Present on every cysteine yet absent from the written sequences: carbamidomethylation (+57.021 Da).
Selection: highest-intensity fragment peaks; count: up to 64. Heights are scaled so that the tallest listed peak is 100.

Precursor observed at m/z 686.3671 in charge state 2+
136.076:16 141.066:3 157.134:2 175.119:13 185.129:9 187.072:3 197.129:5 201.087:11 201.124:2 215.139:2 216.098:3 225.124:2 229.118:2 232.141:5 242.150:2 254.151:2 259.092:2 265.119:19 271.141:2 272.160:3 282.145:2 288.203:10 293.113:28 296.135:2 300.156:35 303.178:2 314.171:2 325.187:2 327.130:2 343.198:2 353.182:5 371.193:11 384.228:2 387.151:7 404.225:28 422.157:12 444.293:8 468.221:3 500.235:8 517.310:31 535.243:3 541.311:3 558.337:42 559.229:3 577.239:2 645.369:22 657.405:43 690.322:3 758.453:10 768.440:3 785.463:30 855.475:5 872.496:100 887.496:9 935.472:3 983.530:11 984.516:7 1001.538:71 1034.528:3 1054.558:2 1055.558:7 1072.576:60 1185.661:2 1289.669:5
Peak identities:
y1	175.119
y2	288.203
y3	444.293
y4	558.337
y5	657.405
y6	785.463
y7	872.496
y8	1001.538
y9	1072.576
y10	1185.661
b2	187.072
b3	300.156
b4	371.193
b5	500.235
y4-NH3	541.311
y6-NH3	768.440
y7-NH3	855.475
y8-H2O	983.530
y8-NH3	984.516
y9-H2O	1054.558
y9-NH3	1055.558
b3-H2O	282.145
b4-H2O	353.182
a3	272.160
a4	343.198
IA-CO internal	157.134
IA internal	185.129
AE internal	201.087
DI-CO internal	201.124
SQ internal	216.098
DI internal	229.118
NK[Formyl] internal	271.141
IAE internal	314.171
Call: ADIAESQVNK[Formyl]LR
Match confidence: probable
Modifications: formylation on K10; Chemical formula: C57H98N18O21; Theoretical neutral mass: 1370.7154 Da; Precursor mass error: +3.1 ppm; Intensity explained: 68%; Backbone bonds with an ion: 10 of 11; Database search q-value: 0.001; Measured neutral mass: 1370.720 Da

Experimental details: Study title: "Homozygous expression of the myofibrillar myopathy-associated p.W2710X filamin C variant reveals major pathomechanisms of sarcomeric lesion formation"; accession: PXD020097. Species of origin: Mus musculus. Recorded for this sample: material: soleus muscle fiber sarcoplasm, laser-microdissected; extract: tryptic digest. Digested with trypsin. Instrument = Q Exactive.